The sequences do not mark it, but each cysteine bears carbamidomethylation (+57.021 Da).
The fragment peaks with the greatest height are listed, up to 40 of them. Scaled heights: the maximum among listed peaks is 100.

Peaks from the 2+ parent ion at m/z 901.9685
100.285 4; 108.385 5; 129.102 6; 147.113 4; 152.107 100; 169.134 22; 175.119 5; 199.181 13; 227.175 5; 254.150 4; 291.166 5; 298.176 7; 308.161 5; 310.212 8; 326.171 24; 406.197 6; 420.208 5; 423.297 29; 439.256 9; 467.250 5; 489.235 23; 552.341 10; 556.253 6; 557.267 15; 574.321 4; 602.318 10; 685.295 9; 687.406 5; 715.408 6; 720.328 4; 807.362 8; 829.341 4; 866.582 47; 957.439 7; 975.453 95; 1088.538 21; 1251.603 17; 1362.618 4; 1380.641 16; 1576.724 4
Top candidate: LLK[Crotonyl]EYLPASYHEGSK
Confidence: almost certain, 99%
Calculated monoisotopic mass: 1801.9251 Da | Share of listed intensity explained: 64% | Cleavages seen: 11 of 14 | Source protein: Bifunctional aldehyde-alcohol dehydrogenase AdhE (adhE, P0A9Q8) | Location: 681-695
Fragment annotation: y1-H2O at 129.102, y1 at 147.113, a2 at 199.181, b2 at 227.175, y3 at 291.166, int K[Crotonyl]E-CO at 298.176, int K[Crotonyl]E-H2O at 308.161, int LK[Crotonyl] at 310.212, int K[Crotonyl]E at 326.171, int EYL at 406.197, y4 at 420.208, b3 at 423.297, int LK[Crotonyl]E at 439.256, int K[Crotonyl]EY at 489.235, b4 at 552.341, int PASYH at 556.253, y5 at 557.267, int LK[Crotonyl]EY at 602.318, int PASYHE at 685.295, a5 at 687.406, b5 at 715.408, y6 at 720.328, y7 at 807.362, y9-H2O at 957.439, y9 at 975.453, y10 at 1088.538, y11 at 1251.603, y12 at 1380.641

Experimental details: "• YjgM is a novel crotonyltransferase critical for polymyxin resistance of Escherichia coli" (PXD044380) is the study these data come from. Sample origin: Escherichia coli. Sample conditions: material: whole-cell protein; genotype: wild type; extract: crotonyl-lysine peptide enrichment. Protease for the digest: trypsin. Spectra were acquired by HCD fragmentation; the instrument was Q Exactive.